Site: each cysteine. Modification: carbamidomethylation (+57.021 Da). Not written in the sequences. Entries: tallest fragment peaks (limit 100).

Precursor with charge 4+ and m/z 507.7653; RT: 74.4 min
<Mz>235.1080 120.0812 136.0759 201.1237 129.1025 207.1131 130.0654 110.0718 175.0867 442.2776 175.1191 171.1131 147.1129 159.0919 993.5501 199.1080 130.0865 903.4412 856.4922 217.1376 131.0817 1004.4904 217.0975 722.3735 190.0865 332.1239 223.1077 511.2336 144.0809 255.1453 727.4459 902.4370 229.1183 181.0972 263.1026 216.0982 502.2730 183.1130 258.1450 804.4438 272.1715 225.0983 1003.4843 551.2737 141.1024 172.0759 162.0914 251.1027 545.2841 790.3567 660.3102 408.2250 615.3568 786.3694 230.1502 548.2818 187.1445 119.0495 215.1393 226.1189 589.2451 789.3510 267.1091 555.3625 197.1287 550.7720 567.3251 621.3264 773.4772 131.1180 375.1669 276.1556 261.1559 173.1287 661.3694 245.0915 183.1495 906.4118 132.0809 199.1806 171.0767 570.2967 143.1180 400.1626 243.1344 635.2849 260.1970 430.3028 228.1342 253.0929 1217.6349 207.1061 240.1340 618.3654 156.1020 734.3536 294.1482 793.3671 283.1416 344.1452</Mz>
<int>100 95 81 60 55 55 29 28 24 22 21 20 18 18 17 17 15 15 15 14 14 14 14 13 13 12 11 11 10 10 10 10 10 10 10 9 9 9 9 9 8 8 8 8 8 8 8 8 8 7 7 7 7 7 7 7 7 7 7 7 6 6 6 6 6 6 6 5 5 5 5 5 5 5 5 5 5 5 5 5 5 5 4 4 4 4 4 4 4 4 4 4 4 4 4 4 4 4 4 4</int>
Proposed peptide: SFYSGAVVSHHETALGLPR [high]
Monoisotopic mass: 2027.0225 Da
Precursor mass error: +4.7 ppm
Intensity explained: 39%
Cleavages seen: 9 of 18
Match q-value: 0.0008
Species: Mus musculus
Order not fixed by the main ion series: S1-F2, Y3-V8, S9-H10, T13-A14, G16-L17
Annotated peaks: y1 175.1191, y2 272.1715, y4 442.2776, y5 555.3625, y7 727.4459, y8 856.4922, y9 993.5501, y11 1217.6349, b2 235.1080, y2-NH3 255.1453, b2-H2O 217.0975, a2 207.1131, internal-SGA 216.0982, internal-GAV 228.1342, immonium H 110.0718, immonium F 120.0812, immonium Y 136.0759
Probably co-isolated: DFSAPTLEDHFNK, charge 3, m/z 507.57; its peaks: y1 147.1129, y2 261.1559, b2 263.1026, y3 408.2250, y4 545.2841, y5 660.3102, y6 789.3510, y7 902.4370, y8 1003.4843

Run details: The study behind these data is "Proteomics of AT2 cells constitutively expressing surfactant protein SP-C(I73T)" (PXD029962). Sample origin: Mus musculus. The sample: strain: C57BL/6J; material: isolated lung alveolar type 2 cells; genotype: Sftpc I73T knock-in with Emc3 deletion in AT2 cells (I73T/CreERT;Emc3 flox/flox). The protein sample was treated with trypsin for digestion. Data were collected with HCD fragmentation on Q Exactive HF.